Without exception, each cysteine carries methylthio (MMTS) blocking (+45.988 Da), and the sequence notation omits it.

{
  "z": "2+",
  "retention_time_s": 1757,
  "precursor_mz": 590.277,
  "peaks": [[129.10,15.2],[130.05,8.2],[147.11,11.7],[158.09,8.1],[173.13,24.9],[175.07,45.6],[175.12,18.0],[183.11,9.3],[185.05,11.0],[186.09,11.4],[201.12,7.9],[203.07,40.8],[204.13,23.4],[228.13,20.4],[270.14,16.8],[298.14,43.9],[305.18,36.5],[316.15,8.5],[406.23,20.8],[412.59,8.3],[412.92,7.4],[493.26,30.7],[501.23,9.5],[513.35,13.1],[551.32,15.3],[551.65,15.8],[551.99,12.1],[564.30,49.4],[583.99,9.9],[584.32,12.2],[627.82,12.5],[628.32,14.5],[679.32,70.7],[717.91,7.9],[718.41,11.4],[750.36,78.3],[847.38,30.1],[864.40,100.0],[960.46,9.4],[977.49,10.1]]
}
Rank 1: DSLNADASTTGK
Reliability: confident
Calculated monoisotopic mass: 1178.5415 Da; Share of listed intensity explained: 80%; Bonds covered: 10 of 11; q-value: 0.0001; Measured neutral mass: 1178.539 Da; Order not fixed by the main ion series: D1-S2
Annotated peaks:
ion	m/z
y1	147.11
y2	204.13
y3	305.18
y4	406.23
y5	493.26
y6	564.30
y7	679.32
y8	750.36
y9	864.40
y10	977.49
b2	203.07
b3	316.15
b5	501.23
y1-H2O	129.10
y9-NH3	847.38
y10-NH3	960.46
b2-H2O	185.05
b3-H2O	298.14
a2	175.07
NA-CO internal	158.09
SL-CO internal	173.13
SL-H2O internal	183.11
NA internal	186.09
SL internal	201.12
LN internal	228.13

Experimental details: The material is from Marchantia polymorpha. The digestion used trypsin. Fragmentation was carried out by HCD, with Orbitrap Exploris 480 as the instrument.